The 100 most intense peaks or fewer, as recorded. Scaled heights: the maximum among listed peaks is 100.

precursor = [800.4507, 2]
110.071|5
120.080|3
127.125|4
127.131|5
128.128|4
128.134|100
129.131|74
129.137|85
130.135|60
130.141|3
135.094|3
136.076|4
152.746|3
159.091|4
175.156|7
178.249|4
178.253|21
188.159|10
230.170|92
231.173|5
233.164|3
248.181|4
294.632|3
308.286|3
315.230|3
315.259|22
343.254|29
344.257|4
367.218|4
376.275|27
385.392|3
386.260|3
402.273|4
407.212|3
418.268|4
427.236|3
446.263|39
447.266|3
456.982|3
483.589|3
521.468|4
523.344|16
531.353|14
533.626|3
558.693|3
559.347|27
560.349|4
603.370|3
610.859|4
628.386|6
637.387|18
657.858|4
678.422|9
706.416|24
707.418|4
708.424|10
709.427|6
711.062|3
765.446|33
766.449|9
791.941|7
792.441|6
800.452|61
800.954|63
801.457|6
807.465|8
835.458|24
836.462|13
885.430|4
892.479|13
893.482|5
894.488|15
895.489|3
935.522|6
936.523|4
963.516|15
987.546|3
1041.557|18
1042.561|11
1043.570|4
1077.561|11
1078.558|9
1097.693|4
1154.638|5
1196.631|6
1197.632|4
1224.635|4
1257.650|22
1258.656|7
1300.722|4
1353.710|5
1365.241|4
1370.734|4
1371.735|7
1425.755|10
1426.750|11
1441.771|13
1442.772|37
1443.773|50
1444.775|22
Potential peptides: {"[TMT6plex]-LCLFEGANFK[TMT6plex]": 0.99}
Cleavages seen: 9 of 9 | Protein's organism: Bos taurus | Measured neutral mass: 1598.887 Da | Residues whose order the peaks leave open: none
Peak assignments:
F immonium 120.08
reporter 127.13
reporter 127.13
reporter 128.13
reporter 128.13
reporter 129.13
reporter 129.14
reporter 130.14
reporter 130.14
intact tag 230.17
intact tag+i 231.17
a1 315.26
b1 343.25
b1+i 344.26
y1 376.28
a2 418.27
b2 446.26
b2+i 447.27
y2 523.34
a3 531.35
b3 559.35
b3+i 560.35
y3 637.39
a4 678.42
b4 706.42
b4+i 707.42
y4 708.42
y4+i 709.43
y5 765.45
y5+i 766.45
precursor-NH3(2+) 791.94
precursor-NH3(2+)+i 792.44
precursor(2+) 800.45
precursor(2+)+i 800.95
precursor(2+)+2i 801.46
a5 807.47
b5 835.46
b5+i 836.46
b6 892.48
b6+i 893.48
y6 894.49
y6+i 895.49
a7 935.52
a7+i 936.52
b7 963.52
y7 1041.56
y7+i 1042.56
y7+2i 1043.57
b8 1077.56
b8+i 1078.56
y8 1154.64
a9 1196.63
a9+i 1197.63
b9 1224.64
y9 1257.65
y9+i 1258.66

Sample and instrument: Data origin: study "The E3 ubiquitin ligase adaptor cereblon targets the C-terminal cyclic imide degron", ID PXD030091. Species in the dataset: Homo sapiens and Bos taurus. Recorded for this sample: material: eye lens; extract: tryptic peptides, high-pH reversed-phase fraction; fraction: 4. Digested with trypsin. How were the spectra acquired? On Orbitrap Fusion Lumos, using HCD.